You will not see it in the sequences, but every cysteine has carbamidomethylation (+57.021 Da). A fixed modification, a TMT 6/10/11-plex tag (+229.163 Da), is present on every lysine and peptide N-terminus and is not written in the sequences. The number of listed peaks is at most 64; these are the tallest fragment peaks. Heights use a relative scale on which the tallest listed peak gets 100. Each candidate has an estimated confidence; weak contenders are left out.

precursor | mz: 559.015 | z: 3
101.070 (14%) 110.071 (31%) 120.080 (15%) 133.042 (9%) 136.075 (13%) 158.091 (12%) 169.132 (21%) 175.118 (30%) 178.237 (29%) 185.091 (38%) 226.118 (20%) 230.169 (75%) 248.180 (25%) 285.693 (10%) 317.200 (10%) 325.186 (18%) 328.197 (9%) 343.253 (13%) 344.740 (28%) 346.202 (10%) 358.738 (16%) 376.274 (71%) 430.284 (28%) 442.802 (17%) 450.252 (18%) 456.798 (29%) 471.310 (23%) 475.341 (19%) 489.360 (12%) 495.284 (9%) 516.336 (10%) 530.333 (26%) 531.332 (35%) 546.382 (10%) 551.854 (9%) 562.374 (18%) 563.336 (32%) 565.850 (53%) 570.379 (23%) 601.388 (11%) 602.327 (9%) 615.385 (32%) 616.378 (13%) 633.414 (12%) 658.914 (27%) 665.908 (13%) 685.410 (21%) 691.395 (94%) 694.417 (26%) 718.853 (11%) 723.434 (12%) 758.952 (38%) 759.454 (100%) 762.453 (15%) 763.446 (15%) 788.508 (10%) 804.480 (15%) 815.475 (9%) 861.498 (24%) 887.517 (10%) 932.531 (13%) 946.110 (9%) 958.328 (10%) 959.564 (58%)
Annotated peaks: immonium F at 120.080; y1-17 at 158.091; y1 at 175.118; cleaved tag at 230.169; y3-17 at 328.197; b2^2 at 358.738; b4^2 at 456.798; b5^2 at 530.333; b6^2 at 565.850; b7^2 at 615.385; y6 at 616.378; y10^2 at 658.914; b8^2 at 665.908; b9-18^2 at 685.410; b9^2 at 694.417; y7 at 763.446; y9 at 959.564
Assignment: EKPVFAVTGLR (99%)
Matched intensity: 31% | From protein: Acylglycerol kinase, mitochondrial (AGK, A0ABI7YVQ5) | Taxon: Felis catus | Precursor neutral mass: 1674.023 Da

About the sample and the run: Origin (species): Felis catus. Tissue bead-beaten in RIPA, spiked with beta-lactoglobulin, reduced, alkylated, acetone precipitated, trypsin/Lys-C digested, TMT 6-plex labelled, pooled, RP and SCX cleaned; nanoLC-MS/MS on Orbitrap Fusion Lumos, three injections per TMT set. enzyme=trypsin. The mass spectrometer used for acquisition was Orbitrap Fusion Lumos.